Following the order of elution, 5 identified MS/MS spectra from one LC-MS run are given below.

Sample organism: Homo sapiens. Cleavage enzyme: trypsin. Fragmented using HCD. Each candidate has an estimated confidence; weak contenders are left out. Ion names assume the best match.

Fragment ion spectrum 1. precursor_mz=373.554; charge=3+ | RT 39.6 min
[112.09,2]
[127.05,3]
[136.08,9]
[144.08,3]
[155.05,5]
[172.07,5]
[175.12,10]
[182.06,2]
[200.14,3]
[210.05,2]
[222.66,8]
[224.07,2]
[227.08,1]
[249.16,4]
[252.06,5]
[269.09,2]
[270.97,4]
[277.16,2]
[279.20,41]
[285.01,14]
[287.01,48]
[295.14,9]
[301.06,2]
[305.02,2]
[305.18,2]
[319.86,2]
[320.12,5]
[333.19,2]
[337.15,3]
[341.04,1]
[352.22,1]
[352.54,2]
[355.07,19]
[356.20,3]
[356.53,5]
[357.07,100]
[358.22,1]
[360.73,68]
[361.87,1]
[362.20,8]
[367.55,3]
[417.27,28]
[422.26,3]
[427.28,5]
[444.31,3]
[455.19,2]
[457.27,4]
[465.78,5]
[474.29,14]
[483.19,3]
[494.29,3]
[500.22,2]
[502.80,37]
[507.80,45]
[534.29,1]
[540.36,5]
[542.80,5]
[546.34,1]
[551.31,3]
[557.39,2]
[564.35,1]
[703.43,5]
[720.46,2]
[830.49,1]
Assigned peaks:
175.12: y1
444.31: y3
222.66: y3++
557.39: y4
279.20: y4++
720.46: y5
360.73: y5++
417.27: y6++
474.29: y7++
502.80: y8++
172.07: b2
427.28: y3-NH3
540.36: y4-NH3
703.43: y5-NH3
352.22: y5-NH3++
465.78: y7-NH3++
494.29: y8-NH3++
155.05: b2-NH3
269.09: b3-NH3
144.08: a2
367.55: parent-H2O+++
249.16: internal IY-CO
277.16: internal IY
546.34: internal YILR
112.09: Imm-R-NH3
136.08: Imm-Y
Best candidate: NGNIYILRR
Est. probability: 0.99
Close rivals: none close
Modified residues: none | Chemical formula: C49H83N17O13 | Theoretical neutral mass: 1117.6356 Da | Protein match: BBSome complex member BBS1 (BBS1, Q8NFJ9)

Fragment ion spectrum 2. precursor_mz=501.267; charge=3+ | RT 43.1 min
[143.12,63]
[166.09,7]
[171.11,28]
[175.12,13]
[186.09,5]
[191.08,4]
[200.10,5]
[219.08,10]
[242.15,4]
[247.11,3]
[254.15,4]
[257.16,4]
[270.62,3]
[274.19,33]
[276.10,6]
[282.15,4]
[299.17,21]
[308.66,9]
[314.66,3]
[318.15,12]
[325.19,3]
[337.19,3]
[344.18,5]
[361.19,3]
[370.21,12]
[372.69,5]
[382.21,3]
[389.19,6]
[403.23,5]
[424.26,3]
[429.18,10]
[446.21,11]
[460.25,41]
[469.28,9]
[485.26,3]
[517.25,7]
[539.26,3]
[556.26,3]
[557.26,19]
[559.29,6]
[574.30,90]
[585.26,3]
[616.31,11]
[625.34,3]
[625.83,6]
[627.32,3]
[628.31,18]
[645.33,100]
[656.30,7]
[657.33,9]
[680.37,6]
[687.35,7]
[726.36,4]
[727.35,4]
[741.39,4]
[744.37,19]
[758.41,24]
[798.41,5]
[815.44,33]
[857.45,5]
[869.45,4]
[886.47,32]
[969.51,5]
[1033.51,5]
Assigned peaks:
175.12: y1
274.19: y2
403.23: y3
460.25: y4
574.30: y5
645.33: y6
758.41: y7
815.44: y8
886.47: y9
1033.51: y10
171.11: b2
299.17: b3
370.21: b4
469.28: b5
616.31: b6
687.35: b7
744.37: b8
857.45: b9
257.16: y2-NH3
557.26: y5-NH3
627.32: y6-H2O
628.31: y6-NH3
314.66: y6-NH3++
741.39: y7-NH3
798.41: y8-NH3
869.45: y9-NH3
969.51: y10-CH4SO
657.33: y13-H2O++
282.15: b3-NH3
680.37: b8-CH4SO
726.36: b8-H2O
727.35: b8-NH3
143.12: a2
186.09: internal AN
191.08: internal M(+15.99)A-CO
200.10: internal QA
219.08: internal M(+15.99)A
242.15: internal LQ
247.11: internal VM(+15.99)
276.10: internal M(+15.99)AG
318.15: internal AVM(+15.99)
389.19: internal AVM(+15.99)A
446.21: internal QAVM(+15.99)
Best candidate: GLQAVM(+15.99)AGLANGEVR
Est. probability: 0.99
Close rivals: none close
Modified residues: oxidation on M6 | Chemical formula: C62H108N20O21S | Theoretical neutral mass: 1500.7719 Da | Protein match: BBSome complex member BBS1 (BBS1, Q8NFJ9)

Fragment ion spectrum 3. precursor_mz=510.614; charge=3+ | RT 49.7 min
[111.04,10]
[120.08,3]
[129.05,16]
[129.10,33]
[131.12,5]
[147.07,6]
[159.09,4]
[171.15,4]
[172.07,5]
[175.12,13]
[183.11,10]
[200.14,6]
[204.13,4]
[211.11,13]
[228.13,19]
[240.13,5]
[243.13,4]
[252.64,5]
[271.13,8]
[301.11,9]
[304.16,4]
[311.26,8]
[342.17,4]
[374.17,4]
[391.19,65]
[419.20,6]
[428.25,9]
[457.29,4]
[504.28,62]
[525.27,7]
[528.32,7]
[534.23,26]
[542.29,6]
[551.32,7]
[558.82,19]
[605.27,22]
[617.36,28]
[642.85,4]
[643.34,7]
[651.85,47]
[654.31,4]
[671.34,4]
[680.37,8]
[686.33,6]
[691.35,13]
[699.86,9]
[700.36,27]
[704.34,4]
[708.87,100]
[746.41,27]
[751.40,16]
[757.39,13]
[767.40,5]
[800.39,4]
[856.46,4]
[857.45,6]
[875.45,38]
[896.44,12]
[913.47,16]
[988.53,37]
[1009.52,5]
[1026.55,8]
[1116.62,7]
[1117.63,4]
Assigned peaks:
175.12: y1
304.16: y2
391.19: y3
504.28: y4
252.64: y4++
617.36: y5
746.41: y6
875.45: y7
988.53: y8
558.82: y9++
651.85: y11++
708.87: y12++
228.13: b2
542.29: b5
913.47: b8
1026.55: b9
374.17: y3-NH3
642.85: y11-H2O++
700.36: y12-NH3++
211.11: b2-NH3
525.27: b5-NH3
767.40: b7-NH3
896.44: b8-NH3
1009.52: b9-NH3
200.14: a2
172.07: internal NG
243.13: internal LE
301.11: internal NGE
428.25: internal GEKL
Best candidate: INGEKLEELLSER
Est. probability: 0.99
Close rivals: none close
Modified residues: none | Chemical formula: C65H112N18O24 | Theoretical neutral mass: 1528.8097 Da | Protein match: Protein PTHB1 (BBS9, Q3SYG4)

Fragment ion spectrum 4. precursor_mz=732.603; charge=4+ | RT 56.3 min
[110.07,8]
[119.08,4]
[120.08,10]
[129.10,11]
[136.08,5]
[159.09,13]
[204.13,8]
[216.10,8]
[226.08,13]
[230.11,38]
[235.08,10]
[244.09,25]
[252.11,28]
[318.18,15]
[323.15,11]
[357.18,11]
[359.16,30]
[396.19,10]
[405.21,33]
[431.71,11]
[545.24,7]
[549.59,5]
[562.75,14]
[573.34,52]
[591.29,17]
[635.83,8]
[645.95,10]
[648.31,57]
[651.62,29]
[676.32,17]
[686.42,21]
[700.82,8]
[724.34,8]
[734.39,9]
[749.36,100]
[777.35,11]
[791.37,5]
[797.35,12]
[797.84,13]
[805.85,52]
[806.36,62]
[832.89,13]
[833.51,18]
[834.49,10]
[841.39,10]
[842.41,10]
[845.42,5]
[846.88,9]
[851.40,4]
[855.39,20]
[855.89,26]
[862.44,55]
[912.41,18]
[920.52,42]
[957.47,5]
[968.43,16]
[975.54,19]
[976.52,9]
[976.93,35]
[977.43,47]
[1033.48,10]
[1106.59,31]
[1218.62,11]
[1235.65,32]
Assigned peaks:
204.13: y2
318.18: y3
405.21: y4
591.29: y5
648.31: y6
749.36: y7
862.44: y8
975.54: y9
1218.62: y11
252.11: b2
323.15: b3
791.37: b7
396.19: b7++
431.71: b8++
562.75: b10++
676.32: b12++
777.35: b14++
805.85: b15++
855.39: b16++
912.41: b17++
976.93: b18++
651.62: b18+++
1033.48: b19++
129.10: y1-H2O
845.42: y8-NH3
235.08: b2-NH3
797.35: b15-NH3++
846.88: b16-NH3++
968.43: b18-NH3++
216.10: internal NE-CO
226.08: internal NE-H2O
244.09: internal NE
357.18: internal NEL
359.16: internal SDGV
110.07: Imm-H
120.08: Imm-F
159.09: Imm-W
797.84: b15-NH3++ 13C
806.36: b15++ 13C
855.89: b16++ 13C
977.43: b18++ 13C
Best candidate: NHAMSIHAFDLNSDGVNELITGWSNGK
Est. probability: 0.99
Close rivals: none close
Modified residues: none | Chemical formula: C126H191N37O42S | Theoretical neutral mass: 2926.3668 Da | Protein match: BBSome complex member BBS2 (BBS2, Q9BXC9)

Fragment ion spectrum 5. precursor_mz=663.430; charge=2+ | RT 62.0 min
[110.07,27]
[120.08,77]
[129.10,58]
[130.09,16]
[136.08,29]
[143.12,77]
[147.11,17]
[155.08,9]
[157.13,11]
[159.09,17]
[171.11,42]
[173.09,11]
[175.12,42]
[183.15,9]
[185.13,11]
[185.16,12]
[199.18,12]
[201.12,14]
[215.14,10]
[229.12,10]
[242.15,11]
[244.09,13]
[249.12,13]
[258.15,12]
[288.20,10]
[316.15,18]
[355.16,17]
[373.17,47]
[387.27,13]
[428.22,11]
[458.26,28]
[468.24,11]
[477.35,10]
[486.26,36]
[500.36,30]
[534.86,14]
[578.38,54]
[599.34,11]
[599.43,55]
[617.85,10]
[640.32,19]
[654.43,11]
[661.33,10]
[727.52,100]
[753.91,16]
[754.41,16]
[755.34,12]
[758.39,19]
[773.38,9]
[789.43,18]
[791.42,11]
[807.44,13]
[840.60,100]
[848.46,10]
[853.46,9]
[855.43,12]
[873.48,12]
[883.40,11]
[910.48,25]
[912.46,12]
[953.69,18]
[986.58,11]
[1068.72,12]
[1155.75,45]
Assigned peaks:
175.12: y1
288.20: y2
387.27: y3
500.36: y4
599.43: y5
727.52: y6
840.60: y7
953.69: y8
477.35: y8++
1068.72: y9
534.86: y9++
1155.75: y10
578.38: y10++
171.11: b2
258.15: b3
373.17: b4
486.26: b5
599.34: b6
355.16: b4-H2O
468.24: b5-H2O
143.12: a2
458.26: a5
654.43: parent-H2O++
201.12: internal IS
229.12: internal DI
316.15: internal ISD
Best candidate: GISDIIKVLVLR
Est. probability: 0.99
Close rivals: none close
Modified residues: none | Chemical formula: C61H112N16O16 | Theoretical neutral mass: 1324.8442 Da | Protein match: BBSome complex member BBS1 (BBS1, Q8NFJ9)